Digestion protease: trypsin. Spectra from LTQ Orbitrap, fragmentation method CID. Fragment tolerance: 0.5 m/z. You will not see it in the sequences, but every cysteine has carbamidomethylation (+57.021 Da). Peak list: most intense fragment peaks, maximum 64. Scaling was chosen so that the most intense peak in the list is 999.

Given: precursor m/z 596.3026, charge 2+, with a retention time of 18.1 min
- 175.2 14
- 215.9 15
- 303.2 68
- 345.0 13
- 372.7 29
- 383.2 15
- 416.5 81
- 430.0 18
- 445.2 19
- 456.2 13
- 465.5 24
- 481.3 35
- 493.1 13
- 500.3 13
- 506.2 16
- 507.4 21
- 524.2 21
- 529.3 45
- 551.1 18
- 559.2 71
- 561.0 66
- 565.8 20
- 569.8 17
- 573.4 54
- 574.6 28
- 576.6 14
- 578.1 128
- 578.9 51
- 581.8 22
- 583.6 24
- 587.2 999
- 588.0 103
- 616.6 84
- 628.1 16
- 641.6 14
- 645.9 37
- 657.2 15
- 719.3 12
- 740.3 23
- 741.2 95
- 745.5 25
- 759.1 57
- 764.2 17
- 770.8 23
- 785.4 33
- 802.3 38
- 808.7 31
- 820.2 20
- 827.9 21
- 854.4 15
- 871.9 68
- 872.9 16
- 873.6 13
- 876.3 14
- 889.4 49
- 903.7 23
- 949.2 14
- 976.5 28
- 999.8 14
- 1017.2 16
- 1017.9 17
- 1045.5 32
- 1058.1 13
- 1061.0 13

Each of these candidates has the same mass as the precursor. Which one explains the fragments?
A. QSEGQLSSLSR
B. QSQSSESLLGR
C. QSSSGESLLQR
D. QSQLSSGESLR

Candidate C, QSSSGESLLQR. Matched b and y ions by option: 5 for A, 5 for B, 13 for C and 5 for D.

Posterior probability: 0.99
Matched peaks:
m/z 416.5: y3 +LQR
m/z 529.3: y4 +L
m/z 616.6: y5 +S
m/z 745.5: y6 +E
m/z 976.5: y9 +SSG
m/z 785.4: y7-NH3
m/z 1045.5: y10-H2O
m/z 559.2: b6-NH3
m/z 587.2: p-H2O 2+